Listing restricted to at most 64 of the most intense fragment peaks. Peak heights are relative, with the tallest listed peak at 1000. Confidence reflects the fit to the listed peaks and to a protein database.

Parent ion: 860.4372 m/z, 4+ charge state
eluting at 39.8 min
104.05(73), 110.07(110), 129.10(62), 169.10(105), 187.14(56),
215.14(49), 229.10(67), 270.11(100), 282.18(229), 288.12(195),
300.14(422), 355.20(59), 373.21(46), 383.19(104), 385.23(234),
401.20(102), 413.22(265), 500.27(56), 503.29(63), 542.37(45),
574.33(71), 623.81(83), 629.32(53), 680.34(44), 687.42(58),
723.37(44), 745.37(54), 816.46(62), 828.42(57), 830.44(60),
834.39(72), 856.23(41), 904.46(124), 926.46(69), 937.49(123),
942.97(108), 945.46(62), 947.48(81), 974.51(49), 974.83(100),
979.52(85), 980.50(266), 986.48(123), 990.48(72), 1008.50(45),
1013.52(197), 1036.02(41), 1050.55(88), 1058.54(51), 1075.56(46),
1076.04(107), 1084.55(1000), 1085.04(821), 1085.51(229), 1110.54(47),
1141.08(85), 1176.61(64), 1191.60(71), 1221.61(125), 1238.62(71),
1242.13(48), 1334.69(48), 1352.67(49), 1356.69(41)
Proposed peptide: ADTLVEVEVTPNRPDLLSHNGMAYELAAISGR
Probability: 99%
Alternative assignments: none
Chemical formula: C148H240N42O50S | Monoisotopic mass: 3437.7249 Da | Taxon: Akkermansia muciniphila | Order not shown by the fragments: A1-T3, E8-V9, P11-S18, G21-M22, A28-R32
Annotation: 503.29 y5, 574.33 y6, 687.42 y7, 816.46 y8, 979.52 y9, 1050.55 y10, 1238.62 y12, 1352.67 y13, 745.37 y14 2+, 1191.60 y22 2+, 1242.13 y23 2+, 828.42 y23 3+, 904.46 y25 3+, 937.49 y26 3+, 980.50 y27 3+, 1013.52 y28 3+, 288.12 b3, 401.20 b4, 500.27 b5, 629.32 b6, 270.11 b3-H2O, 383.19 b4-H2O, 373.21 a4, 104.05 imm(M), 110.07 imm(H)
Probable second peptide in the scan: MPALPVSPNAMHIYLDDKGNVQGL (3+), giving 229.10 b2, 300.14 b3, 413.22 b4, 830.44 y8, 945.46 y9, 1221.61 y11, 1334.69 y12

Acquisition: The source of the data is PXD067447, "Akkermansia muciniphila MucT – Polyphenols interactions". Sample from Akkermansia muciniphila ATCC BAA-835. Sample conditions: strain: MucT (ATCC BAA-835); material: cells; medium: basal medium; treatment: vehicle control; time: 12 h. Protein digestion was performed with trypsin. The measurements used Orbitrap Exploris 480 as the mass spectrometer and HCD for fragmentation.